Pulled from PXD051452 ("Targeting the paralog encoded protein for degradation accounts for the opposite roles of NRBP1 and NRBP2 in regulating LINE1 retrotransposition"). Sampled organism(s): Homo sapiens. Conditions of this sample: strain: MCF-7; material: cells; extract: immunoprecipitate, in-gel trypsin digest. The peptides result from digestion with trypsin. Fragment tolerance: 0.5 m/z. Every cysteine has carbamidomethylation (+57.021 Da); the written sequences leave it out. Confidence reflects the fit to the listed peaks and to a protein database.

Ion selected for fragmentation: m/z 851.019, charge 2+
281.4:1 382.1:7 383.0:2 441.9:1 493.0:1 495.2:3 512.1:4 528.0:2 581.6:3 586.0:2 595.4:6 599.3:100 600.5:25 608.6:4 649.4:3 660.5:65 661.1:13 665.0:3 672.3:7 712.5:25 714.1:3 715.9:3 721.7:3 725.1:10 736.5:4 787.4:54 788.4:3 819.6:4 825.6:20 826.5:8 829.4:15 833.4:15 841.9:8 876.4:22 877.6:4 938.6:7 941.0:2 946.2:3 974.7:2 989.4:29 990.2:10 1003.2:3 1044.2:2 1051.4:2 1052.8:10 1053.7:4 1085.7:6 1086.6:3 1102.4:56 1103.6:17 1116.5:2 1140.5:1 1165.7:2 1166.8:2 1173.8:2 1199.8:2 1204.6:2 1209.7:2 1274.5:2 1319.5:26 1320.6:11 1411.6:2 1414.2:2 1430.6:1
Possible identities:
1. [+26.0157]-ILEPGLNILIPVLDR	90%
Modified residues: an acetaldehyde adduct on the N-terminus
Calculated monoisotopic mass: 1700.0236 Da
Intensity explained: 69%
Cleavages seen: 8 of 14
Protein match: Stomatin-like protein 2, mitochondrial (STOML2, Q9UJZ1)
Order taken from the database: I1-L2, P4-L6, V12-R15
Annotated peaks: 599.3 is y5; 660.5 is y12(2+); 1102.4 is b10; 989.4 is b9; 1319.5 is y12; 600.5 is y5+i; 712.5 is y6; 876.4 is b8; 825.6 is y7; 1103.6 is b10+i; 1320.6 is y12+i; 725.1 is y13(2+); 1052.8 is y9; 826.5 is y7+i; 382.1 is b3; 938.6 is y8; 1085.7 is b10-NH3; 877.6 is b8+i; 1053.7 is y9+i; 1086.6 is b10-NH3+i; 649.4 is b6; 1199.8 is b11; 383.0 is b3+i